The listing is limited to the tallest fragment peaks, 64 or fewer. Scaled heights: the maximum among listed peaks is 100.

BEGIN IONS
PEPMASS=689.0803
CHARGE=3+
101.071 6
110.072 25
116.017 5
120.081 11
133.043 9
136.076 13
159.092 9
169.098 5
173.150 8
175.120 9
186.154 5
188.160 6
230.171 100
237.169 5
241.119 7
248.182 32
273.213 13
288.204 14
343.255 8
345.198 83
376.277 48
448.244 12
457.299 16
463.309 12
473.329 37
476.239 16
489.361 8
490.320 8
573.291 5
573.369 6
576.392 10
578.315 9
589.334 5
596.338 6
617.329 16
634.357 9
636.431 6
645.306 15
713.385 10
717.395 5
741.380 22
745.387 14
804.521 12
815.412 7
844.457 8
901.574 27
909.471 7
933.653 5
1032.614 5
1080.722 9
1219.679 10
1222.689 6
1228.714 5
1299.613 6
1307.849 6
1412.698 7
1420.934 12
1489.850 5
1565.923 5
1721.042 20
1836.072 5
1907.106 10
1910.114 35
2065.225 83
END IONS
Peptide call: [TMT6plex]-N[Deamidated]GQDLGVAFK[TMT6plex]ISK[TMT6plex]
Probability: 99%
Modified residues: a TMT 6/10/11-plex tag on the N-terminus, deamidation on N1, a TMT 6/10/11-plex tag on K10 and a TMT 6/10/11-plex tag on K13; Chemical formula: C85[13C]12H160N19[15N]3O26; Monoisotopic mass: 2064.2188 Da; Error: +0.1 ppm; Matched intensity: 45%; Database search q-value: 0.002; From protein: Heterogeneous nuclear ribonucleoprotein U (HNRNPU, Q00839); Protein positions: 424-436; Protein's organism: Homo sapiens
Peaks accounted for: 230.171 is whole tag | 2065.225 is prec | 345.198 is b1 | 376.277 is y1 | 1721.042 is y12 | 645.306 is b4 | 463.309 is y2 | 1420.934 is y9 | 120.081 is imm F | 576.392 is y3 | 1080.722 is y5 | 815.412 is b6 | 101.071 is imm Q | 1307.849 is y8 | 933.653 is y4 | 1489.850 is b10

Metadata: The sample analysed here came from Homo sapiens. Sample details: strain: iPSC line with NKX2-1 GFP and SFTPC tdTomato reporters; material: iPSC-derived alveolar epithelial type 2 cells; genotype: doxycycline-inducible KRAS G12D in AAVS1; extract: whole proteome; tmt mix: doxycycline vs vehicle. The proteins had been digested by trypsin. Instrument of acquisition: Q Exactive HF-X. Fragment m/z values are singly charged equivalents where a charge could be assigned, and as recorded otherwise.